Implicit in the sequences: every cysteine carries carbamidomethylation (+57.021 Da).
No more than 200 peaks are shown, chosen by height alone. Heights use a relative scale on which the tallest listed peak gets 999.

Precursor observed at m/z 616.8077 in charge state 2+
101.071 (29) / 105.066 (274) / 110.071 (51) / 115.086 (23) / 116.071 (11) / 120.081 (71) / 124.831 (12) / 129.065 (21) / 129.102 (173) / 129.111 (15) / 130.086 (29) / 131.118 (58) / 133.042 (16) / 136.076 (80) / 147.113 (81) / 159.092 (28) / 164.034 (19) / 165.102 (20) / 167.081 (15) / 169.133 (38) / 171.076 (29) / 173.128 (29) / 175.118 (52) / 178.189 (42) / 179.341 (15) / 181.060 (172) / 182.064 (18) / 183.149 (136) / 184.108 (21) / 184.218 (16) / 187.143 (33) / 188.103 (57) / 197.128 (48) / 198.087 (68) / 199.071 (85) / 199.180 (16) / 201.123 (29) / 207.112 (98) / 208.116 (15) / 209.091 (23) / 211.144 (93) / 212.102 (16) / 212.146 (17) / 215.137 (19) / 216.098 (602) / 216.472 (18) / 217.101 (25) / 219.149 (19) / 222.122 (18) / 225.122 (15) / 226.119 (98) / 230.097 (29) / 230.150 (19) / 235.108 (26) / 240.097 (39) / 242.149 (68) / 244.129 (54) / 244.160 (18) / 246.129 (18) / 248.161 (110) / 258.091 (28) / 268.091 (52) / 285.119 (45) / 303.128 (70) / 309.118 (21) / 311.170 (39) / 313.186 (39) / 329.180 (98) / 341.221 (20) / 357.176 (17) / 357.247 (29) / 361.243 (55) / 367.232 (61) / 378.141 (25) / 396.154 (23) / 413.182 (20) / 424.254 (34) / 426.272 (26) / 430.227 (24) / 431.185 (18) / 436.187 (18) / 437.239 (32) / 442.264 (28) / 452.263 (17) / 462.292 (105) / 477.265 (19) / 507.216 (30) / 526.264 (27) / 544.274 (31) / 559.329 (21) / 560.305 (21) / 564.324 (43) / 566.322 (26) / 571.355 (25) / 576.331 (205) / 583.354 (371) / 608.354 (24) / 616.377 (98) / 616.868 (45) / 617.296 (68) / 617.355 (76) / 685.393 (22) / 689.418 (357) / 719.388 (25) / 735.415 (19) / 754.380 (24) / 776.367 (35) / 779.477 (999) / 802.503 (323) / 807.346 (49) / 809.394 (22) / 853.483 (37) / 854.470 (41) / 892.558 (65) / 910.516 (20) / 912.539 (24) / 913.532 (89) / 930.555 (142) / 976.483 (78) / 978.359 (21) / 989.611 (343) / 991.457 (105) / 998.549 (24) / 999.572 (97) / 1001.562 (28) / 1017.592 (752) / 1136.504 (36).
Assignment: LQALWNACEK
Confidence in the match: 0.90
Formula: C54H85N15O16S
Theoretical neutral mass: 1231.6019 Da
Precursor error: -0.9 ppm
Explained intensity: 8%
Bonds covered: 6 of 9
Measured neutral mass: 1231.601 Da
Peaks accounted for: 147.113 is y1; 436.187 is y3; 507.216 is y4; 807.346 is y6; 991.457 is y8; 242.149 is b2; 313.186 is b3; 426.272 is b4; 129.102 is y1-H2O; 130.086 is y1-NH3; 225.122 is b2-NH3; 101.071 is Imm-Q; 133.042 is Imm-C(cam); 159.092 is Imm-W

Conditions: Digestion protease: trypsin. Measurements were performed with Orbitrap Fusion Lumos as the instrument.